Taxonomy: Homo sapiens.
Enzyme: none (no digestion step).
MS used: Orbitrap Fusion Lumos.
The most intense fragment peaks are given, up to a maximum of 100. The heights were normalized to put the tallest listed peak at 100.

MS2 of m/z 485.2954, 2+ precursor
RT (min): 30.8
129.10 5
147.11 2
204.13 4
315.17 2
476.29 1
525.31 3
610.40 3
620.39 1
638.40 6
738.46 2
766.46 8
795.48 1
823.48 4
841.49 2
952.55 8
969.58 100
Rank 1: RLGPTLQGK
ID confidence: 99%
Modified residues: none
Monoisotopic mass: 968.5767 Da
Explained intensity: 93%
Bond coverage: 4 of 8
From protein: Glycogen debranching enzyme (AGL, P35573)
Species: Homo sapiens
Observed mass: 968.576 Da
Residues the ladder does not order: R1-T5
Matched peaks: y1-H2O (129.10) | y1 (147.11) | y2 (204.13) | y3-NH3 (315.17) | precursor-H2O^2 (476.29) | b5 (525.31) | a6 (610.40) | b6-H2O (620.39) | b6 (638.40) | a7 (738.46) | b7 (766.46) | a8 (795.48) | b8 (823.48) | precursor (969.58)